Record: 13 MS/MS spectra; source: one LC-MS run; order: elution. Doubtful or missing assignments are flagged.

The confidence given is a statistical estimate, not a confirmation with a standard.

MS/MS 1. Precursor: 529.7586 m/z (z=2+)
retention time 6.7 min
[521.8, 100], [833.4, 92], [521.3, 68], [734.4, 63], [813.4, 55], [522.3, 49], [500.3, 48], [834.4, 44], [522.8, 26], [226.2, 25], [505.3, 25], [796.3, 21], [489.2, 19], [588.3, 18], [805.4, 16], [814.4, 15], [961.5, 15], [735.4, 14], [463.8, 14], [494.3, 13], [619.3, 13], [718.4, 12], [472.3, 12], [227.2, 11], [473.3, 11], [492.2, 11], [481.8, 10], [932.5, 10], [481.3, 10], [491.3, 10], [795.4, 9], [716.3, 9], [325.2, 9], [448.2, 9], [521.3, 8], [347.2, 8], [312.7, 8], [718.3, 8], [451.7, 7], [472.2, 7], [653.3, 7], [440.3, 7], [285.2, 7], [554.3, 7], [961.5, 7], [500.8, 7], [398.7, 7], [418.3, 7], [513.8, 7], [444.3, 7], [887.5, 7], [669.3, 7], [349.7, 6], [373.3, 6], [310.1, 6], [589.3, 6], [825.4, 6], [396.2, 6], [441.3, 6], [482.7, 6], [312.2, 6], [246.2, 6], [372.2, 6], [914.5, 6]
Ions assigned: 226.2: b2, 246.2: y2, 310.1: y6++, 325.2: b3, 418.3: y4, 440.3: b4, 481.3: y9++, 505.3: y5, 554.3: b5, 619.3: y6, 716.3: y7-H2O, 734.4: y7, 735.4: y7 isotope, 795.4: b8-H2O, 796.3: b8-NH3, 813.4: b8, 814.4: b8 isotope, 833.4: y8, 834.4: y8 isotope, 961.5: y9
Best candidate: PQVDNSGDVK
Match confidence: 99%
Chemical formula: C43H71N13O18; Protein: Oxysterol-binding protein homolog 1 (SWH1, P35845); Precursor neutral mass: 1057.503 Da

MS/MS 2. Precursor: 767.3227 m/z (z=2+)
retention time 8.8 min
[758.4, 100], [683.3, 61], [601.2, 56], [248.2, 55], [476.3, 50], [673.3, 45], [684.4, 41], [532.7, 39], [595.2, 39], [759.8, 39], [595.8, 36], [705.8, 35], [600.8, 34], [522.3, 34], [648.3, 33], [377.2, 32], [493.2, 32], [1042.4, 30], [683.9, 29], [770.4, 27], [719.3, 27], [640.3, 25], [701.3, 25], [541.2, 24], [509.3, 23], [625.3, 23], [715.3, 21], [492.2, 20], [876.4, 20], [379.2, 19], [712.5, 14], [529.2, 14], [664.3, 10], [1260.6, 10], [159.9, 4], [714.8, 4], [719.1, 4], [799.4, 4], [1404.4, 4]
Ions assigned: 248.2: y2 or a3, 377.2: y3, 476.3: y4, 492.2: b5, 664.3: b7, 673.3: y12++, 714.8: y13-H2O++, 758.4: p-H2O++, 799.4: y6, 1042.4: y9
Best candidate: STSDTDGAC[Carbamidomethyl]YVETK
Match confidence: 99%
Chemical formula: C61H96N16O28S; Protein: Phospholipid-transporting ATPase DNF1 (DNF1, P32660); Precursor neutral mass: 1532.631 Da

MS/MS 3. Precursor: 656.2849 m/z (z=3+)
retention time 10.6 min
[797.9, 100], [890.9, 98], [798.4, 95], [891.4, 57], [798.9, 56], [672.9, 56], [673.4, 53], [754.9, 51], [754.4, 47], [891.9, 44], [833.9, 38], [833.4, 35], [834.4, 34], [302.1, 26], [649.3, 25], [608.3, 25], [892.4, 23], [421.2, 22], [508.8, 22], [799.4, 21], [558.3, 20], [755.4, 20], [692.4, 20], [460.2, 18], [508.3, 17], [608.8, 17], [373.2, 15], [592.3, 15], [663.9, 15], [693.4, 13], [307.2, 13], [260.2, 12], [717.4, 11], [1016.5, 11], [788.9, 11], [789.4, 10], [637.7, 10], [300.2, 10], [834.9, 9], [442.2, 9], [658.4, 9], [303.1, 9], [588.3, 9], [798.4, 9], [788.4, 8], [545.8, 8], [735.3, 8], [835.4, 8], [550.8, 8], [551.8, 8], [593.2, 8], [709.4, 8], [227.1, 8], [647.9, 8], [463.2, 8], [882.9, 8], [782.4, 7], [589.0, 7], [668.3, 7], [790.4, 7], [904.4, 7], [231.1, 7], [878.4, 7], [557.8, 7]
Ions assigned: 302.1: b3, 307.2: y2, 373.2: b4, 421.2: y3, 442.2: b5-H2O, 460.2: b5, 508.3: y9++, 557.8: y10++, 608.3: y11++, 672.9: y12++, 692.4: y6, 717.4: b14++, 754.4: y13++, 797.9: y14++, 833.4: y15++, 878.4: y8, 890.9: y16++
Best candidate: GEDASYETVHDATGINC[Carbamidomethyl]K
Match confidence: 99%
Chemical formula: C80H123N23O33S; Protein: Phospholipid-transporting ATPase accessory subunit LEM3 (LEM3, P42838); Precursor neutral mass: 1965.833 Da

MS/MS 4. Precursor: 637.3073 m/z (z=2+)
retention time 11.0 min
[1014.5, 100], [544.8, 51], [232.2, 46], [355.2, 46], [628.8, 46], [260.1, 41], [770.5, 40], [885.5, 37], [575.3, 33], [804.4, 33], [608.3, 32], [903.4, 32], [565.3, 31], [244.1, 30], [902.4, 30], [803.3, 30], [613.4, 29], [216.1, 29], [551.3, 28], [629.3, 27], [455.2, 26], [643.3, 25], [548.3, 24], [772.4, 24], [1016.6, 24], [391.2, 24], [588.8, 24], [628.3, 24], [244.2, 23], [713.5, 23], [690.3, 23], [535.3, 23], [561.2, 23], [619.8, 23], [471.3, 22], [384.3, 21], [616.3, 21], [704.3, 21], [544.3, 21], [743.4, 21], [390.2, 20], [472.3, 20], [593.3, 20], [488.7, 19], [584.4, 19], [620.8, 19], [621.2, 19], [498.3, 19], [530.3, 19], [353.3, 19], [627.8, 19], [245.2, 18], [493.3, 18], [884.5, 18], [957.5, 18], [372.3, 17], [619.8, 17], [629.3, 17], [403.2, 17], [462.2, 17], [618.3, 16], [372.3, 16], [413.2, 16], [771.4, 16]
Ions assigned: 232.2: a2, 244.1: y2, 260.1: b2, 355.2: y3-NH3, 372.3: y3, 471.3: y4, 544.3: b5-NH3, 561.2: b5, 584.4: y5, 628.3: p-H2O++, 690.3: b6, 713.5: y6, 770.5: y7, 771.4: y7 isotope, 803.3: b7, 884.5: b8-H2O, 885.5: y8, 902.4: b8, 1014.5: y9
Best candidate: C[Carbamidomethyl]VEN[Deamidated]GELVQPK
Match confidence: 90%
Chemical formula: C53H88N14O20S; Protein: Histone H1 (HHO1, P53551); Precursor neutral mass: 1272.600 Da

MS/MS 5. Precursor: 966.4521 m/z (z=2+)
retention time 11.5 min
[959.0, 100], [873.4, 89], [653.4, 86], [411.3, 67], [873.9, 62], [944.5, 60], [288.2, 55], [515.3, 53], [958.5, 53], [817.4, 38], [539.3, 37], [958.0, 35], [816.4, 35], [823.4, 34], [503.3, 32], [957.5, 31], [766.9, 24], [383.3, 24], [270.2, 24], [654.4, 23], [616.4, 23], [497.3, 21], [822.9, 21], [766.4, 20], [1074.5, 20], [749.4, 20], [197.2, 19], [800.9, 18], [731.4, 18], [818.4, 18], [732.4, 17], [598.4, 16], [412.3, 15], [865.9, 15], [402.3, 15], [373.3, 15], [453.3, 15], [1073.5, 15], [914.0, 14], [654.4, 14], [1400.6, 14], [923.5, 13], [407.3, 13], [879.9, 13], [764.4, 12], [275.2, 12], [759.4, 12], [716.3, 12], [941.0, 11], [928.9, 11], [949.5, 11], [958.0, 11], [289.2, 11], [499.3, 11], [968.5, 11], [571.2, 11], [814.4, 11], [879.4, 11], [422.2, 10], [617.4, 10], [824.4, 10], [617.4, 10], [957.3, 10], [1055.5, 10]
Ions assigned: 270.2: b3-H2O, 288.2: b3, 373.3: a4, 383.3: b4-H2O, 411.3: y3, 412.3: y3 isotope, 497.3: b5-H2O, 515.3: b5, 539.3: y4, 598.4: b6-H2O, 616.4: b6, 617.4: b6 isotope, 653.4: y5, 654.4: y5 isotope, 731.4: b7, 766.4: y12++, 816.4: y6, 822.9: y13++, 873.4: y14++, 944.5: y7, 957.5: p-H2O++, 1073.5: y8, 1400.6: y11-NH3
Best candidate: SVTLNTDQEQYNQTYK
Match confidence: 99%
Chemical formula: C82H126N22O32; Protein: Vacuolar membrane-associated protein IML1 (IML1, P47170); Precursor neutral mass: 1930.890 Da

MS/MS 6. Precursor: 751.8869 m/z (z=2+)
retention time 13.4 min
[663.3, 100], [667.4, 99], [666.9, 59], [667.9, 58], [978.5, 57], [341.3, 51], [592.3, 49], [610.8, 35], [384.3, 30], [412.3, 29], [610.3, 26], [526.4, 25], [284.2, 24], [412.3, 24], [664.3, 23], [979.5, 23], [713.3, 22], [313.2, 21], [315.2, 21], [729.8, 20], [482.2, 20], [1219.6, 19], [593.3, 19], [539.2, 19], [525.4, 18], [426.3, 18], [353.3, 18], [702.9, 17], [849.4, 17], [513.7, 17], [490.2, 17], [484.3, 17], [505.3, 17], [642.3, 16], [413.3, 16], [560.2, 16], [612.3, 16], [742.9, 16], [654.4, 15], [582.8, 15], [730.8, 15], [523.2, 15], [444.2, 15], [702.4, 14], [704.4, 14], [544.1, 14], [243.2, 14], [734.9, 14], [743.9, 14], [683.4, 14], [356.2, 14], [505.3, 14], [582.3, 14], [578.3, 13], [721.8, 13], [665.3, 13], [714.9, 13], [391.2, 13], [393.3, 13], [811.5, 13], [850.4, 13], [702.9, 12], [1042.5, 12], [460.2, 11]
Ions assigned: 284.2: b3, 313.2: a4, 341.3: b4, 384.3: a5, 391.2: y3, 412.3: b5, 505.3: y4, 525.4: b6, 592.3: y5, 593.3: y5 isotope, 610.3: y11++, 654.4: b7, 663.3: y6, 664.3: y6 isotope, 666.9: y12++, 702.4: y13++, 742.9: p-H2O++, 849.4: y7, 978.5: y8, 979.5: y8 isotope, 1219.6: y11
Best candidate: VALGALEK[Carboxymethyl]ASNEDK
Match confidence: 75%
Precursor neutral mass: 1501.759 Da

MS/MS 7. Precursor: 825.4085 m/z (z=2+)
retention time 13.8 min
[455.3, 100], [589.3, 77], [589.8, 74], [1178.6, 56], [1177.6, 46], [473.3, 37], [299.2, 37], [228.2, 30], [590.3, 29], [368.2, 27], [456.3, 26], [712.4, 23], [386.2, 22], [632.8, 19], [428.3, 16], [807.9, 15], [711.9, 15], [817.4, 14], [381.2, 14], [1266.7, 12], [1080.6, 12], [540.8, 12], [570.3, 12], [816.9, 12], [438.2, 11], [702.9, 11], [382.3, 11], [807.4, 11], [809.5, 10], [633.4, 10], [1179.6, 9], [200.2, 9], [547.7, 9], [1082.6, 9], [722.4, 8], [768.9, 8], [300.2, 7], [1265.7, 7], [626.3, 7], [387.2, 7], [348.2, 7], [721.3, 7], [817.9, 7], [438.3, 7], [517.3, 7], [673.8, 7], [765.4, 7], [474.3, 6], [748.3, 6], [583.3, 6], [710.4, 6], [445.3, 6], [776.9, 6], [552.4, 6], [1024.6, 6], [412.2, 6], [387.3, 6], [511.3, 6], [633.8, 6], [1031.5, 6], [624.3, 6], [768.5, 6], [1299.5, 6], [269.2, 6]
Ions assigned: 200.2: a2, 228.2: b2, 299.2: b3, 368.2: b4-H2O, 381.2: y3, 386.2: b4, 387.2: b4 isotope, 445.3: a5, 455.3: b5-H2O, 473.3: b5, 474.3: b5 isotope, 540.8: y10++, 552.4: b6-H2O, 570.3: b6, 589.3: y11++, 632.8: y12++, 702.9: y14-H2O++, 711.9: y14++, 722.4: y6, 768.5: y15++, 809.5: y7, 1024.6: b11-H2O, 1080.6: y10, 1177.6: y11
Best candidate: NIASSPPSSSNNIFSK
Match confidence: 99%
Chemical formula: C70H112N20O26; Protein: Phospholipid-transporting ATPase NEO1 (NEO1, P40527); Precursor neutral mass: 1648.802 Da

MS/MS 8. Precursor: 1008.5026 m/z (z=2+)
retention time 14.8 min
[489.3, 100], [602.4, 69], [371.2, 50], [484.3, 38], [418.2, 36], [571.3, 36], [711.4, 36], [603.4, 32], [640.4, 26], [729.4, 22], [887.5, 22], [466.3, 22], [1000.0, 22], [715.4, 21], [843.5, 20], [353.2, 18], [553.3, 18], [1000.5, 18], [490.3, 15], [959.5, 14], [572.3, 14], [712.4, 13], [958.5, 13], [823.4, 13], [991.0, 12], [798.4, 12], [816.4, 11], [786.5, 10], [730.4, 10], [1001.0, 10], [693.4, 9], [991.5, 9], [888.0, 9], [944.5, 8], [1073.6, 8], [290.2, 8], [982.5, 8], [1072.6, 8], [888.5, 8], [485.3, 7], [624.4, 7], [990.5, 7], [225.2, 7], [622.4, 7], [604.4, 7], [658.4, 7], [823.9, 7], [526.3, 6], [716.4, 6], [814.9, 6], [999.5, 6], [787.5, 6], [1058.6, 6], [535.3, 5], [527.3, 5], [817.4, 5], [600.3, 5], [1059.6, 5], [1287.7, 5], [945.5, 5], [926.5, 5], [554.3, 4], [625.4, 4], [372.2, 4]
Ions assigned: 225.2: b2-H2O, 290.2: y2, 353.2: b3-H2O, 371.2: b3, 372.2: b3 isotope, 418.2: y3, 466.3: b4-H2O, 484.3: b4, 485.3: b4 isotope, 489.3: y4, 490.3: y4 isotope, 553.3: b5-H2O, 571.3: b5, 572.3: b5 isotope, 602.4: y5, 603.4: y5 isotope, 640.4: b6-H2O, 658.4: b6, 711.4: b7-H2O, 715.4: y6, 716.4: y6 isotope, 729.4: b7, 730.4: b7 isotope, 786.5: y7, 787.5: y7 isotope, 798.4: b8-H2O, 816.4: b8, 817.4: b8 isotope, 823.4: y16++, 843.5: y8, 887.5: y17++, 926.5: b9-H2O, 944.5: b9, 945.5: b9 isotope, 958.5: y9, 999.5: p-H2O++, 1058.6: b10, 1059.6: b10 isotope, 1072.6: y10, 1287.7: y12
Best candidate: ELQLSSASQNN[Deamidated]GAIIAQDR
Match confidence: 98%
Chemical formula: C82H138N26O33; Protein: Endoplasmic reticulum transmembrane protein 3 (YET3, Q07451); Precursor neutral mass: 2014.991 Da

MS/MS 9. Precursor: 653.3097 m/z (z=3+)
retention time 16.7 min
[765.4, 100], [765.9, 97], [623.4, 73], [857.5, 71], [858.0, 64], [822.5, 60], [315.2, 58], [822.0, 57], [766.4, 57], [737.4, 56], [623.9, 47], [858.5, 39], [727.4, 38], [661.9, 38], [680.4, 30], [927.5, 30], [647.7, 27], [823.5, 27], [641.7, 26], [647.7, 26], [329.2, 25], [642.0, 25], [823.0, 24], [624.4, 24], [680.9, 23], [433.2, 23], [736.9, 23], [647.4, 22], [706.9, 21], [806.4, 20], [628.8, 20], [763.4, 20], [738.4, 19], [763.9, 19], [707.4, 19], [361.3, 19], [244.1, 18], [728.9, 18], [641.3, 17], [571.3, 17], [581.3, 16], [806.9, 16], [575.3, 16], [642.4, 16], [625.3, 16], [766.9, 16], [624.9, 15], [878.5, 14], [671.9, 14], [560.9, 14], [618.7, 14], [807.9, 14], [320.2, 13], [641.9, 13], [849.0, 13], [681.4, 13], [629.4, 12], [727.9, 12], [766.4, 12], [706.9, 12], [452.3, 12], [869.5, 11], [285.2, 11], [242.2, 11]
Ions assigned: 329.2: b4-NH3, 452.3: y4, 581.3: y5, 680.4: y6, 727.9: y13++, 737.4: y7, 738.4: y7 isotope, 806.9: y15++
Best candidate: SNGSGTMSDVVK[Carboxymethyl]GVEYAAK
Match confidence: 60%
Precursor neutral mass: 1956.907 Da

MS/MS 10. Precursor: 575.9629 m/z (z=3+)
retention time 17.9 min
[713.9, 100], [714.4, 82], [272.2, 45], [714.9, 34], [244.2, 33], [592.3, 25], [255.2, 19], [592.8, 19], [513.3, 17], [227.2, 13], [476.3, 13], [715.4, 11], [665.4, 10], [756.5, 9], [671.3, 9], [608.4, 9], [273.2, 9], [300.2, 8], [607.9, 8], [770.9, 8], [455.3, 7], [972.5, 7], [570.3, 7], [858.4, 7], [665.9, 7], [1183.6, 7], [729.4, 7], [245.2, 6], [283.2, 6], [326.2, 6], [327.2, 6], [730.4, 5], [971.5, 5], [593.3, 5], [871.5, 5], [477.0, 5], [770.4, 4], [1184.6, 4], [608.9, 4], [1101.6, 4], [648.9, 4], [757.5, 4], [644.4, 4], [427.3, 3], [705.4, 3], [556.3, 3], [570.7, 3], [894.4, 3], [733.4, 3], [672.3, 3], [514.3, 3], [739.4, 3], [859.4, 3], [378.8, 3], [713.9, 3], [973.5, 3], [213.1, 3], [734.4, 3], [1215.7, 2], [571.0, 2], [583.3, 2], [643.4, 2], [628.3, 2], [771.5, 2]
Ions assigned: 227.2: y2-NH3, 244.2: y2, 272.2: a2, 300.2: b2, 476.3: y12+++, 607.9: y10++, 643.4: y5, 665.4: y11++, 713.9: y12++, 739.4: y6-NH3, 756.5: y6, 757.5: y6 isotope, 770.4: y13++, 871.5: y7, 972.5: y8, 973.5: y8 isotope, 1101.6: y9
Best candidate: WLPDLETDIRQDPK
Match confidence: 99%
Chemical formula: C77H120N20O25; Protein: Vacuolar transporter chaperone complex subunit 2 (VTC2, P43585); Precursor neutral mass: 1724.867 Da

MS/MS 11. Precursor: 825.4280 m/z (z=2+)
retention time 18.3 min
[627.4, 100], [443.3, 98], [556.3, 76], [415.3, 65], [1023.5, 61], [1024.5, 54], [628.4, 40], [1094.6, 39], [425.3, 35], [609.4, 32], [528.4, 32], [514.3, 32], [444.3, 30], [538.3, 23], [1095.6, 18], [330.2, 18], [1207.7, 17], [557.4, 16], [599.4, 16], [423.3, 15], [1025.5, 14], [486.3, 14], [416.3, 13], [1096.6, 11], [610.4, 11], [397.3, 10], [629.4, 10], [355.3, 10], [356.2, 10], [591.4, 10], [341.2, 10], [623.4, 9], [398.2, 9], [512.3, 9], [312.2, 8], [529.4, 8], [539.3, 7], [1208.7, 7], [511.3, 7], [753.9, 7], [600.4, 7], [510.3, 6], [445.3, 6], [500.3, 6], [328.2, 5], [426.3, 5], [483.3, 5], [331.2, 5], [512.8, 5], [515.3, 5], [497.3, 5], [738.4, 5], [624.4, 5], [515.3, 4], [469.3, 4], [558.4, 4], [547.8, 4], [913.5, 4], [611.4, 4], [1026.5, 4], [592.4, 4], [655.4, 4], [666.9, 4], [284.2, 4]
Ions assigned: 312.2: b5-H2O, 330.2: b5, 415.3: a6, 423.3: y3, 425.3: b6-H2O, 443.3: b6, 444.3: b6 isotope, 512.3: y9++, 528.4: a7, 538.3: b7-H2O, 539.3: b7-H2O isotope, 547.8: y10++, 556.3: b7, 557.4: b7 isotope, 599.4: a8, 609.4: b8-H2O, 610.4: b8-H2O isotope, 623.4: y5, 624.4: y5 isotope, 627.4: b8, 628.4: b8 isotope, 738.4: y6, 1023.5: y9, 1094.6: y10, 1095.6: y10 isotope, 1207.7: y11, 1208.7: y11 isotope
Best candidate: SGGAGIIAPSTDSLTFR
Match confidence: 90%
Chemical formula: C71H116N20O25; Protein: Low-affinity phosphate transporter PHO91 (PHO91, P27514); Precursor neutral mass: 1648.841 Da

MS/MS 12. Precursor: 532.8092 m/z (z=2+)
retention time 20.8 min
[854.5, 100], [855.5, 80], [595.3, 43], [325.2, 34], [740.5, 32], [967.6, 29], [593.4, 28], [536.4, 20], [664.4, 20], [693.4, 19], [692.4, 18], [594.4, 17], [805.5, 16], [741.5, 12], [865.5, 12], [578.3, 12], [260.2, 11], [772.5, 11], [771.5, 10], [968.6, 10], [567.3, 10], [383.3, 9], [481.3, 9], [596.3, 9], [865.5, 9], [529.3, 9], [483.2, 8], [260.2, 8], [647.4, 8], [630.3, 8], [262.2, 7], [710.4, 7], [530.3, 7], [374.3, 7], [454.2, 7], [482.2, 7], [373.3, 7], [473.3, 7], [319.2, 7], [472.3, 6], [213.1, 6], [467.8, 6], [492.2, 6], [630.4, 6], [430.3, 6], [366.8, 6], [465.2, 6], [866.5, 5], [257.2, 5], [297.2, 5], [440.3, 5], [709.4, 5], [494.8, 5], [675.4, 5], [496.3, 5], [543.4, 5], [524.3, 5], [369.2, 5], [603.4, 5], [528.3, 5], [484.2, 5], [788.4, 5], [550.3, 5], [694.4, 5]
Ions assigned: 260.2: y2, 325.2: b3, 373.3: y3, 454.2: b4-H2O, 472.3: b4, 529.3: b5, 536.4: y4, 593.4: y5, 664.4: a6, 675.4: b6-NH3, 692.4: b6, 740.5: y6, 741.5: y6 isotope, 788.4: b7-NH3, 805.5: b7, 854.5: y7, 967.6: y8, 968.6: y8 isotope
Best candidate: PINFGYLIK
Match confidence: 99%
Chemical formula: C53H81N11O12; Protein: Cell division control protein 73 (CDC73, Q06697); Precursor neutral mass: 1063.604 Da

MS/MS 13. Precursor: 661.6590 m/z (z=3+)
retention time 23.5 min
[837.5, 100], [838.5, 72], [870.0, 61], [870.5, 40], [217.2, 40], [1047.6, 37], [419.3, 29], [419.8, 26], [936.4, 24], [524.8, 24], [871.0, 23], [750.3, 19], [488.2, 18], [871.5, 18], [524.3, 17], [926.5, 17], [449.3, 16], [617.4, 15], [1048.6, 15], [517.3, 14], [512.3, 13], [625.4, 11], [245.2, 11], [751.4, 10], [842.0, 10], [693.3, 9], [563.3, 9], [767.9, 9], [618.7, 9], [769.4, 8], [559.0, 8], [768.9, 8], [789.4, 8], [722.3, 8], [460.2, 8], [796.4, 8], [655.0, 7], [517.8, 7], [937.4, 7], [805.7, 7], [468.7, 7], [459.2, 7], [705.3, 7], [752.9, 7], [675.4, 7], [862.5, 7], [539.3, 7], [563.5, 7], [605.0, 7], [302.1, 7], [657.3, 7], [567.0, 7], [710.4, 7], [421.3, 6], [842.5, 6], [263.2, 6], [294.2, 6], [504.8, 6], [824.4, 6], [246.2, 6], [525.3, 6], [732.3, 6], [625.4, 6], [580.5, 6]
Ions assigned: 217.2: a2, 245.2: b2, 302.1: b3, 419.3: y7++, 421.3: a4, 449.3: b4, 468.7: b8++, 512.3: y4, 517.3: b9++, 524.3: y9++, 617.4: y10++, 625.4: y5, 710.4: y12++, 732.3: b7-H2O, 750.3: b7, 751.4: b7 isotope, 767.9: y13++, 837.5: y7, 870.0: y15++, 926.5: y16++, 936.4: b8, 937.4: b8 isotope, 1047.6: y9, 1048.6: y9 isotope
Best candidate: MIGFN[Deamidated]GEWPLPDIHVEK
Match confidence: 95%
Chemical formula: C92H135N21O26S; Protein: Iron transport multicopper oxidase FET5 (FET5, P43561); Precursor neutral mass: 1981.955 Da

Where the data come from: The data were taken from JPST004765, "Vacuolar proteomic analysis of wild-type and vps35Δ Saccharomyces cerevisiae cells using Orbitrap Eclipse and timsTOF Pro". The sample analysed here came from Saccharomyces cerevisiae. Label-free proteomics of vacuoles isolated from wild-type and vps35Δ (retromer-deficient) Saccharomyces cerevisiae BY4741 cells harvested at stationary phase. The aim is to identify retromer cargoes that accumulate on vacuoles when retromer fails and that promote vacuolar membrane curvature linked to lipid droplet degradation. Experimental condition: strain: BY4741; material: isolated vacuoles; genotype: vps35 deletion; time: stationary phase. Peptides were produced with trypsin as the protease. Fragment tolerance: 0.5 m/z.